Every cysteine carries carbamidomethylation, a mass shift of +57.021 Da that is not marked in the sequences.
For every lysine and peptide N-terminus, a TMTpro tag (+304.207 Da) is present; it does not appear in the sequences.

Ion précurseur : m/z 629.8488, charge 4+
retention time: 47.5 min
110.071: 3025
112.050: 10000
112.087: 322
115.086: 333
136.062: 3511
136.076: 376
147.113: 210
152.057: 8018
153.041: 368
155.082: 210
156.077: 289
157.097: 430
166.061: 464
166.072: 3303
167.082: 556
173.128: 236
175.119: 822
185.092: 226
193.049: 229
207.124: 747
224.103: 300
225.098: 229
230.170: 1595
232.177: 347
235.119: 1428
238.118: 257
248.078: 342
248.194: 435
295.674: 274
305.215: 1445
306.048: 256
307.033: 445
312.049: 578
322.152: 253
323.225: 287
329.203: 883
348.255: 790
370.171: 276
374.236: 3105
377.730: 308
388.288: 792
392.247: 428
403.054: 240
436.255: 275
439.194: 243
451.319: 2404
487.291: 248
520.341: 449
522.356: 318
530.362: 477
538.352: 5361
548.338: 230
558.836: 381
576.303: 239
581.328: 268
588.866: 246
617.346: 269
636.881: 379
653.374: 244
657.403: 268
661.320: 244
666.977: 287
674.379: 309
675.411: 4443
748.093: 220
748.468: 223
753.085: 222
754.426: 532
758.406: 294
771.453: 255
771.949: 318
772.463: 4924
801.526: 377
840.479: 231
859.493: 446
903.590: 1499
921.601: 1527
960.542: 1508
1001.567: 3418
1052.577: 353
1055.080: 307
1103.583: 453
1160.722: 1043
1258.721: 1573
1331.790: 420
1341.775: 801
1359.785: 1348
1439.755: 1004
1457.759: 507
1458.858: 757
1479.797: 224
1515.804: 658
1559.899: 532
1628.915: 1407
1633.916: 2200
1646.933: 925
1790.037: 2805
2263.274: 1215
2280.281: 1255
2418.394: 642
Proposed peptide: S(+79.97)PKPSANSVTSPHSK
P(correct): 98%
Modified residues: phosphorylation on S1
Molecular formula: C88[13C]21H182N23[15N]6O35P
Precursor error: +1.7 ppm
Explained intensity: 36%
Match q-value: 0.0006
Stretches of unproven order: S1-K3, P4-S8
Fragment annotation: 110.071 [H immonium]; 305.215 [cleaved tag]; 322.152 [internal SPH]; 329.203 [y(3)-H2O 2+]; 370.171 [internal PSAN]; 377.730 [y(4)-H2O 2+]; 451.319 [y(1)]; 520.341 [y(2)-H2O]; 538.352 [y(2)]; 636.881 [b(7)-H3PO4 2+]; 657.403 [y(3)-H2O]; 675.411 [y(3)]; 758.406 [y(12) 2+]; 772.463 [y(4)]; 859.493 [y(5)]; 903.590 [b(3)-H3PO4]; 960.542 [y(6)]; 1001.567 [b(3)]; 1359.785 [b(8)-H3PO4]; 1439.755 [b(8)-H2O]; 1457.759 [b(8)]; 1458.858 [b(9)-H3PO4]; 1515.804 [y(12)]; 1559.899 [b(10)-H3PO4]; 1646.933 [b(11)-H3PO4]

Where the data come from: Taxon: Rattus norvegicus. Conditions of this sample: material: hippocampus; time: young adult (8 weeks old at start); extract: phosphopeptide enrichment; tmt mix: ethanol gavage and water gavage rats; fraction: 10. Proteins were digested with trypsin. MS/MS acquired on Q Exactive HF.